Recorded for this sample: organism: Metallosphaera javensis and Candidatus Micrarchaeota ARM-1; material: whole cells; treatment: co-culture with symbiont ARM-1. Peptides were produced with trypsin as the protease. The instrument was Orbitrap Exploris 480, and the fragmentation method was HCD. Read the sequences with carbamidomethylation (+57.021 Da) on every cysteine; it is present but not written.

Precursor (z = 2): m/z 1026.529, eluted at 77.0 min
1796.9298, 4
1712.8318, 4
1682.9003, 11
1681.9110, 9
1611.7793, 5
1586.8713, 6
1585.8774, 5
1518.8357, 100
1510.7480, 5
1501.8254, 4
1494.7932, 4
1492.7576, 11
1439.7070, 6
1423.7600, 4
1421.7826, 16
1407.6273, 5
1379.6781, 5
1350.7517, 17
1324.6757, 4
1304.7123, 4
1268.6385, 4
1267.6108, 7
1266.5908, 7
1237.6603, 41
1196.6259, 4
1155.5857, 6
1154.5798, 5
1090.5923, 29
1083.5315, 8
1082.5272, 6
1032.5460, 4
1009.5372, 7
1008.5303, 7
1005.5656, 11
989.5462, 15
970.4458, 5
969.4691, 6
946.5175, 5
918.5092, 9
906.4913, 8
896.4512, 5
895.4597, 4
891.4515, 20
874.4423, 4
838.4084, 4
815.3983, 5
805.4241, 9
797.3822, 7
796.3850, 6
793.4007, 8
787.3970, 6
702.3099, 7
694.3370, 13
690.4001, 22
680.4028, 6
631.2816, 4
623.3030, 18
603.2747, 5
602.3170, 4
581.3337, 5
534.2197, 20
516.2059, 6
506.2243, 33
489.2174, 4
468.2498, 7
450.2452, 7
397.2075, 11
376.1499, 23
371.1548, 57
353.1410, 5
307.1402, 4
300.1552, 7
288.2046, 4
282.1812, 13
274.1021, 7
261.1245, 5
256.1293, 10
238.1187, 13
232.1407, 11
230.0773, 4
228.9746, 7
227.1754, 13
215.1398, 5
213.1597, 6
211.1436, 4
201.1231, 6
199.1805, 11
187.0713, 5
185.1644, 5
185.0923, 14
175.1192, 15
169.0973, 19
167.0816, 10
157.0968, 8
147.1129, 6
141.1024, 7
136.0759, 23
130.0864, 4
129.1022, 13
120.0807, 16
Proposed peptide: PSADYPALFTALDATMVIR 0.99
Modifications: none; Elemental formula: C93H146N22O28S; Theoretical neutral mass: 2051.0398 Da; Intensity explained: 61%; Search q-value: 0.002; Observed mass: 2051.043 Da; Specificity: one end was not made by the enzyme; Order not fixed by the main ion series: P1-S2, A14-V17
Fragment assignments: 175.1192 (y1); 288.2046 (y2); 690.4001 (y6); 805.4241 (y7); 918.5092 (y8); 989.5462 (y9); 1090.5923 (y10); 1237.6603 (y11); 1350.7517 (y12); 1421.7826 (y13); 1518.8357 (y14); 1681.9110 (y15); 1796.9298 (y16); 185.0923 (b2); 256.1293 (b3); 371.1548 (b4); 534.2197 (b5); 702.3099 (b7); 815.3983 (b8); 167.0816 (b2-H2O); 238.1187 (b3-H2O); 516.2059 (b5-H2O); 797.3822 (b8-H2O); 157.0968 (a2); 506.2243 (a5); 787.3970 (a8); 141.1024 (int PA-CO); 169.0973 (int PA); 185.1644 (int VI-CO); 187.0713 (int AD); 213.1597 (int VI); 261.1245 (int YP); 274.1021 (int SAD); 282.1812 (int PAL); 300.1552 (int ALD); 376.1499 (int DYP); 120.0807 (immonium F); 136.0759 (immonium Y); 1682.9003 (y15 M+1)